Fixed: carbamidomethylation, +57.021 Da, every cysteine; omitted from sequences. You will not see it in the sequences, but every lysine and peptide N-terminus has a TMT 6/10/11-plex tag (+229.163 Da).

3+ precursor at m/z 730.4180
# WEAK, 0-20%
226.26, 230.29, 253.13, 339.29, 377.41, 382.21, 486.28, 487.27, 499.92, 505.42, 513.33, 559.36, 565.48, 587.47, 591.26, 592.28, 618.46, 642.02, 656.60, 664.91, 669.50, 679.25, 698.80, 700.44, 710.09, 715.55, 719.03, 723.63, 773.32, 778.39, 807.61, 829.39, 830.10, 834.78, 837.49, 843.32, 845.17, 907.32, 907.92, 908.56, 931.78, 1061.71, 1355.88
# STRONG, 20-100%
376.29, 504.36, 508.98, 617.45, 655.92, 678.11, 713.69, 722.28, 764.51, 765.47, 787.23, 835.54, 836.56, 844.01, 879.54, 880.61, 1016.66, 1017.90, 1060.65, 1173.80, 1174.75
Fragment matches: 376.29 is y1 +K, 504.36 is y2 +Q, 617.45 is y3 +I, 764.51 is y4 +F, 879.54 is y5 +D, 1016.66 is y6 +H, 508.98 is y6²⁺, 565.48 is y7²⁺ +I, 678.11 is y9²⁺ +PQ, 559.36 is b3 +VTE, 722.28 is b4 +Y, 835.54 is b5 +I, 1060.65 is b7 +PQ, 1173.80 is b8 +I, 655.92 is b9²⁺ +H, 713.69 is b10²⁺ +D, 787.23 is b11²⁺ +F, 843.32 is b12²⁺ +I, 907.92 is b13²⁺ +Q, 486.28 is y2-H2O, 487.27 is y2-NH3, 377.41 is y1 isotope, 505.42 is y2 isotope, 618.46 is y3 isotope, 765.47 is y4 isotope, 836.56 is b5 isotope, 1061.71 is b7 isotope, 1174.75 is b8 isotope
Peptide call: VTEYIPQIHDFIQK (secure, 99%)
Mods: only the fixed ones | Formula: C97[13C]8H163N21[15N]2O27 | Calculated mass: 2188.2298 Da | Precursor error: +1.1 ppm | Bond coverage: 10 of 13 | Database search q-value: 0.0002 | Order not shown by the fragments: V1-E3, P6-Q7

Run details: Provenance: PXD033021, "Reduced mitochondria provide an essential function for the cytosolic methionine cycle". Sampled organism(s): Paratrimastix pyriformis. The sample: material: cells; tmt channels: differential centrifugation subcellular fractions (LOPIT). Proteolysis was carried out with trypsin. Fragment spectra were generated by CID and measured on Orbitrap Fusion. MS2 resolution: low (0.5 m/z tolerance).